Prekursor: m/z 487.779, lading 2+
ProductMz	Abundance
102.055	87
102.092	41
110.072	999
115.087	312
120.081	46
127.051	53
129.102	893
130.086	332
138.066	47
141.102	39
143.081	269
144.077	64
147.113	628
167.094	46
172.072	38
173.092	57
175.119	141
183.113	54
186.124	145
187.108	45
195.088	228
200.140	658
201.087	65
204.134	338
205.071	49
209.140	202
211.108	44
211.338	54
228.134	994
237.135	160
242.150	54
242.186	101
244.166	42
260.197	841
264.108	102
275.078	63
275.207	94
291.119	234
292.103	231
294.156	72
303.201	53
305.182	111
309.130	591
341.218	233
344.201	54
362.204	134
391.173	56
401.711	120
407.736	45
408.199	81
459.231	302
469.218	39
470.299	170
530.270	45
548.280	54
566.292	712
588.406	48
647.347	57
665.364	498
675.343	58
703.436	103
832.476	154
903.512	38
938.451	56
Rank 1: AAEDVTIKK
Confidence: near certain, 99%
Runners-up: nothing close
Explained intensity: 24% | Backbone bonds with an ion: 6 of 8 | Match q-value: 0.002 | From protein: Deoxyuridine 5'-triphosphate nucleotidohydrolase YncF (yncF, O31801) | Location: 30-38 | Neutral mass: 973.543 Da | Stretches of unproven order: V5-I7
Fragment annotation: {"imm. E": 102.055, "a_2": 115.087, "y_1-H2O": 129.102, "y_1-NH3": 130.086, "b_2": 143.081, "y_1": 147.113, "y_2": 275.207, "y_7-H2O++": 407.736, "y_5": 588.406, "y_6": 703.436, "y_7": 832.476, "y_8": 903.512}

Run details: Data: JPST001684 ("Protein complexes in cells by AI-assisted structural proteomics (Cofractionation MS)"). The sample is from Bacillus subtilis subsp. subtilis str. 168. The peptides result from digestion with trypsin. Acquisition instrument: Q Exactive.